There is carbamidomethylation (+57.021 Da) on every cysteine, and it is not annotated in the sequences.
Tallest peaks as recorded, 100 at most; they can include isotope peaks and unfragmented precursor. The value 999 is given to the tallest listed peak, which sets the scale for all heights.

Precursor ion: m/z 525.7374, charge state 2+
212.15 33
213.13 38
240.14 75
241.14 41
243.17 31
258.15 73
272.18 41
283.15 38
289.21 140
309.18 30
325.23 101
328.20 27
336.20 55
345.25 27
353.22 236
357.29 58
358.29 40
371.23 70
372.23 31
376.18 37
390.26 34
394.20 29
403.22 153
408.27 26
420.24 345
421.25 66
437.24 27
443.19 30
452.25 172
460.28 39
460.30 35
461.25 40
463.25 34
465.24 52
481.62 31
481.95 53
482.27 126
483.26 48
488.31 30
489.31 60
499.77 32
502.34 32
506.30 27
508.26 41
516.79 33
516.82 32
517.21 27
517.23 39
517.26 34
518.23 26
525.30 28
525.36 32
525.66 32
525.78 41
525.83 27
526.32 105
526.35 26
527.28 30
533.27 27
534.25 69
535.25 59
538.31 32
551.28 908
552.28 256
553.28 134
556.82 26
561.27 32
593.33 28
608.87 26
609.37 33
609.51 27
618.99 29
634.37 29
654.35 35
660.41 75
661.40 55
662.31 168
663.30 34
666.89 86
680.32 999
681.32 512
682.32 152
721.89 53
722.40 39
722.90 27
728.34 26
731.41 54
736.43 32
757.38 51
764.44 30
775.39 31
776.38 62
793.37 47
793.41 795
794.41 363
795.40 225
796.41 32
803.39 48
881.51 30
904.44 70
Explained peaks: 680.32 [y5]; 551.28 [y4]; 793.41 [y6]; 681.32 [y5+i]; 794.41 [y6+i]; 420.24 [y3]; 552.28 [y4+i]; 353.22 [b3-H2O]; 452.25 [y7-H2O^2]; 662.31 [y5-H2O]; 403.22 [y3-NH3]; 289.21 [y2]; 482.27 [b4-H2O]; 240.14 [b2-H2O]; 258.15 [b2]; 371.23 [b3]; 904.44 [y7-NH3]; 534.25 [y4-NH3]; 421.25 [y3+i]; 776.38 [y6-NH3]; 272.18 [y2-NH3]; 775.39 [y6-H2O]
Sequence: EQLEMMNR (confidence 99%)
Chemical formula: C41H71N13O15S2
Precursor mass error: -3.0 ppm
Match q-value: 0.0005
Protein match: Chromo domain-containing protein 1 (CHD1, P32657)
Protein positions: 959-966
Measured neutral mass: 1049.460 Da
Order not shown by the fragments: E1-Q2, N7-R8

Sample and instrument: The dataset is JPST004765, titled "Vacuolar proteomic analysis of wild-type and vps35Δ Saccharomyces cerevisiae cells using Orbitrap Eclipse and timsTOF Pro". The sample under study is from Saccharomyces cerevisiae. Vacuoles isolated from stationary-phase yeast cells; label-free LC-MS/MS acquired on Orbitrap Eclipse and timsTOF Pro for cross-validation. Protein cleavage by trypsin. Expect fragment mass errors of up to 0.5 m/z.